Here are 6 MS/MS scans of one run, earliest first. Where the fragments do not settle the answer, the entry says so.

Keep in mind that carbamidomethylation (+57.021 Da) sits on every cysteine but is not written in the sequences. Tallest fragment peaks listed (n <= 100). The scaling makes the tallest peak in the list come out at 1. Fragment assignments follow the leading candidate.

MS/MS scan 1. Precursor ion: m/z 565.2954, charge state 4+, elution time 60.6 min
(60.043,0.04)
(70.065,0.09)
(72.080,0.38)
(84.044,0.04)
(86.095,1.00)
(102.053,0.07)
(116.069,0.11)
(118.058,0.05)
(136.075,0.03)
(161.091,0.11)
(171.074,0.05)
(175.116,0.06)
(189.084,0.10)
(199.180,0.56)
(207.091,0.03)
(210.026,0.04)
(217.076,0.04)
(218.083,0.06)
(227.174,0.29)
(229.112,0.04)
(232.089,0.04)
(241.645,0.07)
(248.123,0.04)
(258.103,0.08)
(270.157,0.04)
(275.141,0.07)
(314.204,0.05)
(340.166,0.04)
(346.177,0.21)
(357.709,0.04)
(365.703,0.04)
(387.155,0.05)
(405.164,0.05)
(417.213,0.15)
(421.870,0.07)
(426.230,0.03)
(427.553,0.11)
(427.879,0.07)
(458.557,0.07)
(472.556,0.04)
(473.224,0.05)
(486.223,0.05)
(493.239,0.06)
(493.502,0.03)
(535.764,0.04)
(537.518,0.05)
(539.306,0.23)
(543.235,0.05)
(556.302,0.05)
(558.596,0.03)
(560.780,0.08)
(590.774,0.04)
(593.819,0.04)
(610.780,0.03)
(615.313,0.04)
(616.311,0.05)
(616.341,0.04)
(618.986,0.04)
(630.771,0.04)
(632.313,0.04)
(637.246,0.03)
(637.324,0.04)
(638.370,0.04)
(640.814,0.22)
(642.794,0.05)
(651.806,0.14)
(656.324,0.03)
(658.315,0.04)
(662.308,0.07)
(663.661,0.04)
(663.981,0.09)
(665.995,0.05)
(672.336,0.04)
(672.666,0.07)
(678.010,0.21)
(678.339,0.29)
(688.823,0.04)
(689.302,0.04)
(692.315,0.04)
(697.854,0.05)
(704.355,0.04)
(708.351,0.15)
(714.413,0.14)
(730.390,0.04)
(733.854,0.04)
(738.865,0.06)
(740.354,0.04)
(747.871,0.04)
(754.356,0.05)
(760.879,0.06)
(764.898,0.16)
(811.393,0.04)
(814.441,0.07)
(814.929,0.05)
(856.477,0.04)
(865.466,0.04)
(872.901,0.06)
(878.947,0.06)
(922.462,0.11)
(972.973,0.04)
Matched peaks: 175.116 (y1+) | 241.645 (y4++) | 539.306 (y5+) | 270.157 (y5++) | 638.370 (y6+) | 651.806 (y12++) | 708.351 (y13++) | 764.898 (y14++) | 814.441 (y15++) | 878.947 (y16++) | 922.462 (y17++) | 615.313 (y17+++) | 972.973 (y18++) | 678.010 (y19+++) | 227.174 (b2+) | 314.204 (b3+) | 730.390 (b7+) | 642.794 (y12-H2O++) | 199.180 (a2+) | 161.091 (internal ST-CO) | 171.074 (internal ST-H2O) | 189.084 (internal ST) | 70.065 (immonium P) | 72.080 (immonium V) | 84.044 (immonium E-H2O) | 86.095 (immonium L/I) | 678.339 (y19+++ M+1)
Peptide matches:
1. LISTSEVILPNSENTVGGHLR + a sodium ion in place of a proton (+21.982 Da) (site open) - 90%

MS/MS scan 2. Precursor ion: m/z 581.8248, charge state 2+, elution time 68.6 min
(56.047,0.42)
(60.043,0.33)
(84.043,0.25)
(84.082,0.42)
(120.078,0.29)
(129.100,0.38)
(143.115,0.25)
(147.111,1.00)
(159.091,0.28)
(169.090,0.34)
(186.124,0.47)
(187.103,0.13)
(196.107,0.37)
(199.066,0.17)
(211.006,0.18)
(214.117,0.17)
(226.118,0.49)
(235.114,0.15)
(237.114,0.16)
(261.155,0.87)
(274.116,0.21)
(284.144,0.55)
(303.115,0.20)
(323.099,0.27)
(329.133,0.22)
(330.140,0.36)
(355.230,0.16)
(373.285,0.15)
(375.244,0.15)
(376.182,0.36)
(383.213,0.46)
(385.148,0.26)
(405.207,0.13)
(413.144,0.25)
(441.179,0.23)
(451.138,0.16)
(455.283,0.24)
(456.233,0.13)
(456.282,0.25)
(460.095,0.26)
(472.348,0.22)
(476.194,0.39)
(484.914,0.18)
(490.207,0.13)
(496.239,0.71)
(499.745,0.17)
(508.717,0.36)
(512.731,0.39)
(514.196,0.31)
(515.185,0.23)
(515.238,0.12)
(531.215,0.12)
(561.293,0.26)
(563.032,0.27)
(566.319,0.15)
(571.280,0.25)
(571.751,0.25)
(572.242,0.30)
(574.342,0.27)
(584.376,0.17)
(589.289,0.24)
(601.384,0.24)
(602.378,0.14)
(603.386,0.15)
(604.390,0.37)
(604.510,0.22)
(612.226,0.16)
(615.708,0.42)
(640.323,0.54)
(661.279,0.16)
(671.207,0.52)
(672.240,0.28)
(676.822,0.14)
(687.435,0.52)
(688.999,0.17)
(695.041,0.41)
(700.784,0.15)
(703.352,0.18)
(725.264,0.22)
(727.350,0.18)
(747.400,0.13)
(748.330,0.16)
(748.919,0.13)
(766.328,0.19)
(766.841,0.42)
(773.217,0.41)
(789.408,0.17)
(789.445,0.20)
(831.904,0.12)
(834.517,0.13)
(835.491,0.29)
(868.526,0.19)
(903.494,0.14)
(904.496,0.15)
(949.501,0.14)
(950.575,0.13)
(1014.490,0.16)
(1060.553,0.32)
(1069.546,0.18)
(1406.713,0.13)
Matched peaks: 147.111 (y1+) | 261.155 (y2+) | 574.342 (y5+) | 687.435 (y6+) | 214.117 (b2+) | 589.289 (b5+) | 789.408 (b7+) | 129.100 (y1-H2O+) | 196.107 (b2-H2O+) | 571.280 (b5-H2O+) | 186.124 (a2+) | 60.043 (immonium S) | 120.078 (immonium F)
Peptide matches:
1. [Formyl]-GKDFLSIINK - 70%
2. GK[Formyl]DFLSIINK - 10%

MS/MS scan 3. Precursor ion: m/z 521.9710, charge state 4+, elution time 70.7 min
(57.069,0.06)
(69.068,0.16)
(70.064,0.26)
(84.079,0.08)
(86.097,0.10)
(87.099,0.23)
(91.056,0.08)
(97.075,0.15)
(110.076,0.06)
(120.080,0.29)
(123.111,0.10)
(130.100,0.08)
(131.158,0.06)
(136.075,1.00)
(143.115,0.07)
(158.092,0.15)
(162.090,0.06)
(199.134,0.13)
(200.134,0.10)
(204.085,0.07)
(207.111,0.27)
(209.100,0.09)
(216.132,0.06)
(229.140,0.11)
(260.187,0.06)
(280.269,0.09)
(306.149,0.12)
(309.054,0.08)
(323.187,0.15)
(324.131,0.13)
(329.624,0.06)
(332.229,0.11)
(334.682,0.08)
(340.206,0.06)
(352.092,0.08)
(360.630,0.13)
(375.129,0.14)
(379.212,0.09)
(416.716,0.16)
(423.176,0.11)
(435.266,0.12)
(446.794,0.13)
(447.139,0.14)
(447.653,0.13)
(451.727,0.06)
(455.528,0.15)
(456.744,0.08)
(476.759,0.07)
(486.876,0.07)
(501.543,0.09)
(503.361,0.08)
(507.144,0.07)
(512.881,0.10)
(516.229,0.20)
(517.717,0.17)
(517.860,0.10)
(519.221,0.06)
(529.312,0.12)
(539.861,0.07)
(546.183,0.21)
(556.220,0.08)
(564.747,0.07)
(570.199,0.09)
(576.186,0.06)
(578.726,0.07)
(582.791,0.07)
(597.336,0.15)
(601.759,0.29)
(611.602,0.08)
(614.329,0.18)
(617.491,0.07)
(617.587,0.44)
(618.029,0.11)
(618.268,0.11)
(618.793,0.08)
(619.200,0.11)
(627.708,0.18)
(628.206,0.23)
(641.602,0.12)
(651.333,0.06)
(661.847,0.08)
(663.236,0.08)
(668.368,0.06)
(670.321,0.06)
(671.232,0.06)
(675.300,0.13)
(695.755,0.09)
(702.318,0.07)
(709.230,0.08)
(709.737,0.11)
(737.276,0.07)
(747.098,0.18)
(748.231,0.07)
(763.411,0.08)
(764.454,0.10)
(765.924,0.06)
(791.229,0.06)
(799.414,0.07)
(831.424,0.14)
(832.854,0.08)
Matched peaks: 199.134 (y3++) | 597.336 (y5+) | 668.368 (y6+) | 831.424 (y7+) | 601.759 (y10++) | 675.300 (y11++) | 832.854 (y14++) | 617.587 (y16+++) | 306.149 (b3+) | 651.333 (y6-NH3+) | 519.221 (y9-H2O++) | 702.318 (y12-NH3++) | 207.111 (a2+) | 517.717 (precursor-NH3++++) | 86.097 (immonium L/I) | 120.080 (immonium F) | 136.075 (immonium Y)
Peptide matches:
1. YAADEDAFFADYAEAHLK with a potassium ion in place of a proton (+37.956 Da) (unlocalised) - 90%

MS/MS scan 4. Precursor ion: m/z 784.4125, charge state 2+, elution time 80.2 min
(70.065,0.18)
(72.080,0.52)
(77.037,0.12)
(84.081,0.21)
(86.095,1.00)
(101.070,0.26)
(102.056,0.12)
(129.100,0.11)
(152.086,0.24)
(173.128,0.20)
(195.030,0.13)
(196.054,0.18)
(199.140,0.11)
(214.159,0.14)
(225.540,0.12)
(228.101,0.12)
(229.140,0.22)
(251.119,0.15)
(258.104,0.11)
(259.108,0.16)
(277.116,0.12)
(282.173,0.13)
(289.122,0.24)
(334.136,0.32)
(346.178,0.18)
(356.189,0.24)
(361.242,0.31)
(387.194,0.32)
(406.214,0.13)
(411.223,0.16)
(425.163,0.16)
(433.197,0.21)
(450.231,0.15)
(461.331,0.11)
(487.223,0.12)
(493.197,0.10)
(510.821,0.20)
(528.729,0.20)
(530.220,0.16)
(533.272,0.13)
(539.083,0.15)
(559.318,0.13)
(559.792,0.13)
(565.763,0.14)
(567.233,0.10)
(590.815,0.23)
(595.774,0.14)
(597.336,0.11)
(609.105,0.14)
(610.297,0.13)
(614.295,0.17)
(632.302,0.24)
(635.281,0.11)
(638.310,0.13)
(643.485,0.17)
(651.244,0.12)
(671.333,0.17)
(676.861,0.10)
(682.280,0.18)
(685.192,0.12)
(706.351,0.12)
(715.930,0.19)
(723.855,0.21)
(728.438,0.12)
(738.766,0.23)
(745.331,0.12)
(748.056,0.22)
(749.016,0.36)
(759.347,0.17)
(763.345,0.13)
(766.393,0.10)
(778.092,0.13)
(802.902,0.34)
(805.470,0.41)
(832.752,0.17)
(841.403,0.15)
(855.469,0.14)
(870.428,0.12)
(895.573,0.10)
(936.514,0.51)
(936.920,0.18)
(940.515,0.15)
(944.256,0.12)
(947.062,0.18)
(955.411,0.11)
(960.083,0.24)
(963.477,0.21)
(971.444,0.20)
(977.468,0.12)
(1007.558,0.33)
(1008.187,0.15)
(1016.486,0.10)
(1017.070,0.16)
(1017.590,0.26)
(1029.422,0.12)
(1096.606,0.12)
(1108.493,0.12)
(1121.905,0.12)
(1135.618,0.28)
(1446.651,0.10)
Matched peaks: 361.242 (y3+) | 805.470 (y7+) | 936.514 (y8+) | 1007.558 (y9+) | 1135.618 (y10+) | 277.116 (b2+) | 334.136 (b3+) | 433.197 (b4+) | 632.302 (b6+) | 763.345 (b7+) | 1108.493 (b10+) | 129.100 (y1-H2O+) | 559.318 (y10-H2O++) | 559.792 (y10-NH3++) | 259.108 (b2-H2O+) | 614.295 (b6-H2O+) | 745.331 (b7-H2O+) | 102.056 (a1+) | 356.189 (internal GVQA) | 70.065 (immonium P) | 72.080 (immonium V) | 84.081 (immonium K-NH3) | 86.095 (immonium L/I) | 101.070 (immonium Q)
Peptide matches:
1. EFGVQAMPTFVLTK - 99%

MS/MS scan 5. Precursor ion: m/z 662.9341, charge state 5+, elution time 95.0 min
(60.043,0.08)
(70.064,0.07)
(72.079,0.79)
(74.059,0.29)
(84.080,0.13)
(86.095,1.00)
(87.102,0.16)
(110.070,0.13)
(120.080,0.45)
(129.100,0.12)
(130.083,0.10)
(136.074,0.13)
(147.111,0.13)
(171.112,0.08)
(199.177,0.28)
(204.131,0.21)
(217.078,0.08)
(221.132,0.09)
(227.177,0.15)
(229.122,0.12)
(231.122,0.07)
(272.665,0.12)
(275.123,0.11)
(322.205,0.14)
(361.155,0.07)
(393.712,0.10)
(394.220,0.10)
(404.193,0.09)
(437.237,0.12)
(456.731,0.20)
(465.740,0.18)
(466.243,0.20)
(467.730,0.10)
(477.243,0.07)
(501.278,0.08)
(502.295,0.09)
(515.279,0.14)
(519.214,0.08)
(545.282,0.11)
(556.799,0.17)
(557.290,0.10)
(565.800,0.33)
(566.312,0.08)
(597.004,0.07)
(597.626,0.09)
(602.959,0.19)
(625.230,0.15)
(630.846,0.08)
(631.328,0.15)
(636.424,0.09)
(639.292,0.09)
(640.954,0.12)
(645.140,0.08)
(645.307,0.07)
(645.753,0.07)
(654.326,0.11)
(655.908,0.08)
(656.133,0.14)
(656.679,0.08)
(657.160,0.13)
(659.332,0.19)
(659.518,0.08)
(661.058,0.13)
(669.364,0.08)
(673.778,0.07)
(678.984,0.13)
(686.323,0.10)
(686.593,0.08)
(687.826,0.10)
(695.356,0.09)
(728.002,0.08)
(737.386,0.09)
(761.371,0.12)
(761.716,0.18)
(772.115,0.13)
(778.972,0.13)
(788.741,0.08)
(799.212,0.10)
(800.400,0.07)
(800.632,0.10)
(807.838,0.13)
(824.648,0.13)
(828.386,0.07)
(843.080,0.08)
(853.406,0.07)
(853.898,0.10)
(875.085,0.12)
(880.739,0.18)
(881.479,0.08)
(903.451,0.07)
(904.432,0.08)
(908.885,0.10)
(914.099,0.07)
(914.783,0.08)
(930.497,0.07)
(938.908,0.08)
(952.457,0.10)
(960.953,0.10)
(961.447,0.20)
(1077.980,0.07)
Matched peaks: 147.111 (y1+) | 204.131 (y2+) | 695.356 (y12++) | 903.451 (y16++) | 960.953 (y17++) | 227.177 (b2+) | 393.712 (b7++) | 437.237 (b8++) | 930.497 (b9+) | 465.740 (b9++) | 515.279 (b10++) | 565.800 (b11++) | 800.400 (y14-H2O++) | 952.457 (y17-NH3++) | 456.731 (b9-H2O++) | 556.799 (b11-H2O++) | 199.177 (a2+) | 659.332 (precursor-H2O^5) | 659.518 (precursor-NH3^5) | 171.112 (internal AV) | 70.064 (immonium P) | 72.079 (immonium V) | 84.080 (immonium K-NH3) | 86.095 (immonium L/I) | 110.070 (immonium H) | 120.080 (immonium F) | 136.074 (immonium Y) | 466.243 (b9++ M+1) | 961.447 (y17++ M+1)
Peptide matches:
1. LIHHAVDSGVTFLDTSDLYGPFTNEILLGK with a potassium ion in place of a proton (+37.956 Da); the site is not settled - 40%

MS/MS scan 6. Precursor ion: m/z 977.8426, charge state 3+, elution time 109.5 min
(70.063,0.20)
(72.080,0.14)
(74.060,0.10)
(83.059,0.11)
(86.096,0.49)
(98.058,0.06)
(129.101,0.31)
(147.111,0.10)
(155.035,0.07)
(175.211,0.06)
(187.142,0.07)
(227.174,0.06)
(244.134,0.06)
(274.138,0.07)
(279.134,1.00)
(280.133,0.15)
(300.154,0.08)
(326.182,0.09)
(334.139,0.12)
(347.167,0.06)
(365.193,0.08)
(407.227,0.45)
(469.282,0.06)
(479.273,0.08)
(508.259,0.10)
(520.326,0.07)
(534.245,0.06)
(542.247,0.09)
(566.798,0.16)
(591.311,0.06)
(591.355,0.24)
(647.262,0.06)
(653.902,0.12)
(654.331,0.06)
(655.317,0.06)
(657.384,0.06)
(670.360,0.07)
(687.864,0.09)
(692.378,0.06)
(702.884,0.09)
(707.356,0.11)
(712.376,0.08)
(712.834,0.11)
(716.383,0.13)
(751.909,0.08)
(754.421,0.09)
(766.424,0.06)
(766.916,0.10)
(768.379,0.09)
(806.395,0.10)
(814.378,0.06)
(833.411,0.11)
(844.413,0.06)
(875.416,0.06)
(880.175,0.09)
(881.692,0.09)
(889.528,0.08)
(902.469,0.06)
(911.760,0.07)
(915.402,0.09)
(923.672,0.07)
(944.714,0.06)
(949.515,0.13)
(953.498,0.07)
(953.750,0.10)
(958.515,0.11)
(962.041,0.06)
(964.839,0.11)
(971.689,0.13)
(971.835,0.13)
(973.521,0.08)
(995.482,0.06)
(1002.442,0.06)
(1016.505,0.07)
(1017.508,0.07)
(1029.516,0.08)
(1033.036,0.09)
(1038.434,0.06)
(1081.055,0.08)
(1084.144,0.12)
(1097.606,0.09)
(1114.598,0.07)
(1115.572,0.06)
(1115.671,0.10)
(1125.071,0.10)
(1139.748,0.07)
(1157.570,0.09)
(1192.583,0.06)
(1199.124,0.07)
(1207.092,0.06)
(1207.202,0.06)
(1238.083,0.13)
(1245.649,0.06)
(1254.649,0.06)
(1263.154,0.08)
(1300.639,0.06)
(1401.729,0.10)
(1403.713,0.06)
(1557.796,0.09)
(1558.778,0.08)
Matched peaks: 279.134 (y2+) | 407.227 (y3+) | 754.421 (y6+) | 1016.505 (y8+) | 1300.639 (y11+) | 1401.729 (y12+) | 1557.796 (y14+) | 365.193 (b3+) | 591.355 (b5+) | 566.798 (b10++) | 687.864 (b12++) | 716.383 (b13++) | 958.515 (b18++) | 1125.071 (b21++) | 1263.154 (b23++) | 1114.598 (b10-H2O+) | 1115.572 (b10-NH3+) | 949.515 (b18-H2O++) | 1081.055 (b20-NH3++) | 1254.649 (b23-NH3++) | 971.835 (precursor-H2O+++) | 227.174 (internal IL) | 300.154 (internal IEG) | 334.139 (internal FDA) | 542.247 (internal PIDDT) | 70.063 (immonium P) | 72.080 (immonium V) | 74.060 (immonium T) | 86.096 (immonium L/I) | 1017.508 (y8+ M+1)
Peptide matches:
1. QVHILPIDDTIEGVTGNLFDAYLKPY - 90%

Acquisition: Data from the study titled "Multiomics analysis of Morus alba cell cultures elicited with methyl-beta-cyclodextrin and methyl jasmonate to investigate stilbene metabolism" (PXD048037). This one is from Morus alba. The sample: material: suspension culture cells; extract: total protein, phenol extraction, tryptic digest; treatment: control (unelicited); time: 72 h. Digestion protease: trypsin. For these measurements the instrument was 6550 iFunnel Q-TOF LC/MS and fragmentation was done by CID.